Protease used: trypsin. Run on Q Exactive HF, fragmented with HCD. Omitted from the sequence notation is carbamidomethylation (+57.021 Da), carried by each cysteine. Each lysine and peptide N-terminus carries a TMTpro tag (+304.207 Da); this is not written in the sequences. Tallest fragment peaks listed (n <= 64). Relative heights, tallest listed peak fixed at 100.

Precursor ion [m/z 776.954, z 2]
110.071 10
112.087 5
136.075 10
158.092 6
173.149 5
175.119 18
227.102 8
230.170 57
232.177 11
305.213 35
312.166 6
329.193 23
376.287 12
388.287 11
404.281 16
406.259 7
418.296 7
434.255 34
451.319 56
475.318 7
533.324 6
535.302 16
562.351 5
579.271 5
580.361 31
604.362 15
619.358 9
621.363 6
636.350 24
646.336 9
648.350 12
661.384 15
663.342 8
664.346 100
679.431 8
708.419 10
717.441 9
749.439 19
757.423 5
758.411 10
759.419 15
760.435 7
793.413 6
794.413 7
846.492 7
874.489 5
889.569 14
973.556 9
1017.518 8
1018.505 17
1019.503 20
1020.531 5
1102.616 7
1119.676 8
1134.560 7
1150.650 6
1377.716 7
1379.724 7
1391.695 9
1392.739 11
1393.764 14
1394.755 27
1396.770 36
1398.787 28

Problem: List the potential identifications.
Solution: ETELPVEK (prob. 99%)

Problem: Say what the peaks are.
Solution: 305.213: cleaved tag, 406.259: a1, 434.255: b1, 451.319: y1, 535.302: b2, 562.351: y2-18, 580.361: y2, 636.350: a3, 646.336: b3-18, 664.346: b3, 679.431: y3, 759.419: b4-18, 846.492: a5, 874.489: b5, 889.569: y5, 973.556: b6, 1102.616: b7, 1119.676: y7

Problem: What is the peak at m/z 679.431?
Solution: The signal at m/z 679.431 corresponds to y3, namely the last 3 residues (VEK), charge 1+.

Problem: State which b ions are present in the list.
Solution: b1, b2, b3, b5, b6 and b7.

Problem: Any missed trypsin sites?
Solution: There are none.

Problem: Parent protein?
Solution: YTH domain-containing protein ECT3 (ECT3, F4K1Z0), residues 481 to 488; number of other genes with the same peptide: 3.